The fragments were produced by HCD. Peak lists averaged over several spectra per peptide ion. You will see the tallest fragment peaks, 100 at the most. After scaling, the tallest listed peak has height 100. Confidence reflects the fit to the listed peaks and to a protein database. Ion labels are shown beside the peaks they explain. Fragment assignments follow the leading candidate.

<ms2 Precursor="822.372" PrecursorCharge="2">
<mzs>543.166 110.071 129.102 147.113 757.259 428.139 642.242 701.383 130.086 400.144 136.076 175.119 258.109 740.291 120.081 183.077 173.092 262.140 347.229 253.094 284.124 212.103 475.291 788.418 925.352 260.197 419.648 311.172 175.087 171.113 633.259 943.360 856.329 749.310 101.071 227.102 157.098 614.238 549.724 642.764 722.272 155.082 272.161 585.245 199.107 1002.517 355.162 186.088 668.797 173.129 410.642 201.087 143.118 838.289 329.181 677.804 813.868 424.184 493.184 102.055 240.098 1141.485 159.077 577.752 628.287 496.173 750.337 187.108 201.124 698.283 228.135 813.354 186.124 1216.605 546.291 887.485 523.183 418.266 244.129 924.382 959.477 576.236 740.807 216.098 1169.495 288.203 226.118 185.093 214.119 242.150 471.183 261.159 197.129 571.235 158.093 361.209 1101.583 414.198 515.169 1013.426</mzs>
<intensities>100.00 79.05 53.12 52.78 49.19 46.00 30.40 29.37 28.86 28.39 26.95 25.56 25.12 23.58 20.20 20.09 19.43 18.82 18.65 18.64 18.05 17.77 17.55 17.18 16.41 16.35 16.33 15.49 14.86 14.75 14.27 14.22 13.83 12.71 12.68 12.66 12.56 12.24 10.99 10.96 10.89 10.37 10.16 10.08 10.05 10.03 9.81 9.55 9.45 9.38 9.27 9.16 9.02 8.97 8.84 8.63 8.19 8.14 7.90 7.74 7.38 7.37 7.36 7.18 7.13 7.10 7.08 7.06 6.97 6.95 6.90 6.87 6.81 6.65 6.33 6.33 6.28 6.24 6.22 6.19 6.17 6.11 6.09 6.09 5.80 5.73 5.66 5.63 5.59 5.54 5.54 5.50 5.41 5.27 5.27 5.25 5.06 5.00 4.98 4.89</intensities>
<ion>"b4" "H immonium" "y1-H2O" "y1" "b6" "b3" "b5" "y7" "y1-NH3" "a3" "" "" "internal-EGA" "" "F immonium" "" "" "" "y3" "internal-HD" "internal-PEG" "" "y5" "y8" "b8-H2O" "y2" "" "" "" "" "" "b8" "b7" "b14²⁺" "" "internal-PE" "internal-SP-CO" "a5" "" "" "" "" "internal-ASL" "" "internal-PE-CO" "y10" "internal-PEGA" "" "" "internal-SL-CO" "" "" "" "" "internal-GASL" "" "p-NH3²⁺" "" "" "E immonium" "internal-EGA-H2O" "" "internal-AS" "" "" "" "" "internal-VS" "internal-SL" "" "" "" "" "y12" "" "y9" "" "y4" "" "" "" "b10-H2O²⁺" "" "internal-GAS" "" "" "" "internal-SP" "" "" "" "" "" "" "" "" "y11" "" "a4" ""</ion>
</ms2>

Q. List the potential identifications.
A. C(pyrocam)FHDVDVSPEGASLK
Match probability: 99%
Runners-up: -